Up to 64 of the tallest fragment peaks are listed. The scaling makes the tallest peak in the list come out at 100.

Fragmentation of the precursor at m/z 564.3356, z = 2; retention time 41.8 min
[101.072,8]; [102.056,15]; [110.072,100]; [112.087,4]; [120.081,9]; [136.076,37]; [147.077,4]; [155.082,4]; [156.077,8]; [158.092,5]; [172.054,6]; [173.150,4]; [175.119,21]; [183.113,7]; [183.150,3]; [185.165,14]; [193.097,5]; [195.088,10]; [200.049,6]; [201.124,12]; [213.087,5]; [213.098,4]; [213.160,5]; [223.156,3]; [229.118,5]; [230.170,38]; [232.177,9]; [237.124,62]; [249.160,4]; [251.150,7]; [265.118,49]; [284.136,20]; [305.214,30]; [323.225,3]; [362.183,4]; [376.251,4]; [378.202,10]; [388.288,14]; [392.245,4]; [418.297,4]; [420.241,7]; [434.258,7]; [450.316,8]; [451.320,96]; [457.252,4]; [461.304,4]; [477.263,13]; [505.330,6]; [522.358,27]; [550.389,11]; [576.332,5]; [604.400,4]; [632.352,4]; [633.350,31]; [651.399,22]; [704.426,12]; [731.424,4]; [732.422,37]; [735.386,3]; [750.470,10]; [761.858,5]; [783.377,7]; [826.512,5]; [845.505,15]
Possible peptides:
1. TYLVEAK[+304.2071] | 95%
Mods: a TMTpro tag on K7 | Theoretical neutral mass: 1126.6559 Da | Precursor mass error: +0.7 ppm | Share of listed intensity explained: 40% | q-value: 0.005 | Stretches of unproven order: T1-Y2
Peak labels: 451.320 (y1) | 237.124 (a2) | 265.118 (b2) | 136.076 (immonium Y) | 305.214 (whole tag) | 522.358 (y2) | 651.399 (y3) | 102.056 (immonium E) | 378.202 (b3) | 750.470 (y4) | 505.330 (y2-NH3)

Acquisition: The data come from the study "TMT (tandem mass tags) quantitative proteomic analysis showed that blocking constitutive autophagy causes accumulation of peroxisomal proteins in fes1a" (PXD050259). organism=Arabidopsis thaliana. Sample details: material: seedlings; medium: MS solid medium. Digestion was done with trypsin. The spectra come from Q Exactive HF, and fragmentation was by HCD.